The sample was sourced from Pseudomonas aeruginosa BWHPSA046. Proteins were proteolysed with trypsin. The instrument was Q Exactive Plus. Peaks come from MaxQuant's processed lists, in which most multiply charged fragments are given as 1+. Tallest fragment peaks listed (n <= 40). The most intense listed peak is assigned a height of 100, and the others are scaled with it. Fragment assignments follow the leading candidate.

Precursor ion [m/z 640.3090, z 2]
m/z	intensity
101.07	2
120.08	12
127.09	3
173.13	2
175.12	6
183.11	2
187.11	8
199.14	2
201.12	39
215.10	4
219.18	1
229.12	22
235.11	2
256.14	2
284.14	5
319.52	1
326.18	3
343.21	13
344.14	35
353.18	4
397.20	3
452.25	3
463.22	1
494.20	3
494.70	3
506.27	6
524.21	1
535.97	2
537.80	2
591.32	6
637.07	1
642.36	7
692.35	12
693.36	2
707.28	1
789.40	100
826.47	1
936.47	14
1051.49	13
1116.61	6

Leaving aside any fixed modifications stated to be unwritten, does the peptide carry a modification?
No, none.

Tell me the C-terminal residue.
R, arginine.

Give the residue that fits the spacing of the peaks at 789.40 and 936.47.
They sit 147.07 apart, and that matches phenylalanine (F) (residue mass 147.07).

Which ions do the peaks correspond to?
175.12 -> y1, 343.21 -> y3, 506.27 -> y4, 692.35 -> y5, 789.40 -> y6, 936.47 -> y7, 1051.49 -> y8, 229.12 -> b2, 344.14 -> b3, 326.18 -> y3-NH3, 201.12 -> a2, 120.08 -> F immonium

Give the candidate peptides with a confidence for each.
DLDFPWYPAR (very high)

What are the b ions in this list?
b2 and b3.

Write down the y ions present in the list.
y1, y3, y4, y5, y6, y7 and y8.

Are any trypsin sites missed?
No site was missed.